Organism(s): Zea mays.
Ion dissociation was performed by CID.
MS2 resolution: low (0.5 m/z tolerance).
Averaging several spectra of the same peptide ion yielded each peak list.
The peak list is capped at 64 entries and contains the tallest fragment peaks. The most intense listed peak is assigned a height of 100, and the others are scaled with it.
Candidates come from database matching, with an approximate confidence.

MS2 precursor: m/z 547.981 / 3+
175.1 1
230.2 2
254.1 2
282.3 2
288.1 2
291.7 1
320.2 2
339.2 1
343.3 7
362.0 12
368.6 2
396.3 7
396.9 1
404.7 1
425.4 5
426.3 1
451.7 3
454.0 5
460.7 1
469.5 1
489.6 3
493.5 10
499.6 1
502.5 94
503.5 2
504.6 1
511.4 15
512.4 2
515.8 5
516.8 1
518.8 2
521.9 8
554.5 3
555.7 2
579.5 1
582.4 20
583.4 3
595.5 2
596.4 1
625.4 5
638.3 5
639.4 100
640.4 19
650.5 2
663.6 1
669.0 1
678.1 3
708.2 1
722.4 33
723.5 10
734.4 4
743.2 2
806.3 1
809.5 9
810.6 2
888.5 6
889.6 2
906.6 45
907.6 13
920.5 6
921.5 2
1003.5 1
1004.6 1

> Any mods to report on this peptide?
Affirmative: a TMT 6/10/11-plex tag on the N-terminus.

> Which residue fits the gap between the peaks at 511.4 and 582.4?
Between the peaks lies a gap of 71.0, matching alanine (A), for which the residue mass is 71.0.

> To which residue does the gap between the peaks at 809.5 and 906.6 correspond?
Gap 97.1: proline (P), residue mass 97.1.

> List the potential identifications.
1) (+229.16)-LPAAGPPSPAEHLR - very high, 99%

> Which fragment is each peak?
639.4 [b5], 502.5 [y9^2+], 906.6 [y8], 722.4 [y6], 582.4 [b4], 640.4 [b5 13C], 511.4 [b3], 907.6 [y8 13C], 362.0 [y6^2+], 493.5 [y9-H2O^2+ or b3-H2O], 723.5 [y6 13C], 809.5 [y7], 521.9 [y10-H2O^2+], 343.3 [b1], 920.5 [b8], 454.0 [y8^2+], 425.4 [y3], 625.4 [y5], 734.4 [b13^2+], 451.7 [b8-H2O^2+], 583.4 [b4 13C], 678.1 [b12^2+], 810.6 [y7 13C], 921.5 [b8 13C], 512.4 [b3 13C], 426.3 [y3 13C]

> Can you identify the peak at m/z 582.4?
m/z 582.4 = b4; the first 4 residues (LPAA), charge 1+.